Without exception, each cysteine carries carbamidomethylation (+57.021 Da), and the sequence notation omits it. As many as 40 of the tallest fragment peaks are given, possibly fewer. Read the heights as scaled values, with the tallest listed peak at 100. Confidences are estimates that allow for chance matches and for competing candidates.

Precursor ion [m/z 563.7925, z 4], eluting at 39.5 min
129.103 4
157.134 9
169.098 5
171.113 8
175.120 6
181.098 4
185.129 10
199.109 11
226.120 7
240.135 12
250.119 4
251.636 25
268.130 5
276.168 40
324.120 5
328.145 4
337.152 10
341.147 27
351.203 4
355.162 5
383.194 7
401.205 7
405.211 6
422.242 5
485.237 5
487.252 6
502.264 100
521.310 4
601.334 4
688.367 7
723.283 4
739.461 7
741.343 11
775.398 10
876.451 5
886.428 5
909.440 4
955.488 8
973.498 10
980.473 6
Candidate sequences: {"LASEPQDPAAVSLPTSSVPETR": "99%"}
PTMs: none | Error: +3.4 ppm | Explained intensity: 88% | Backbone bonds with an ion: 14 of 21
Peaks accounted for: 157.134 a2; 169.098 int PA; 171.113 int AV; 175.120 y1; 181.098 int PT-H2O; 185.129 b2; 199.109 int PT; 226.120 int PQ; 240.135 int PAA; 251.636 y4++; 276.168 y2; 337.152 int EPQ-H2O; 341.147 int PQD; 355.162 int EPQ; 383.194 b4-H2O; 401.205 b4; 405.211 y3; 485.237 y4-NH3; 487.252 y9++; 502.264 y4; 601.334 y5; 688.367 y6; 741.343 b7; 775.398 y7; 876.451 y8; 909.440 b9; 955.488 y9-H2O; 973.498 y9; 980.473 b10

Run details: This one is from Homo sapiens. The digestion used trypsin. Precursors were fragmented using HCD.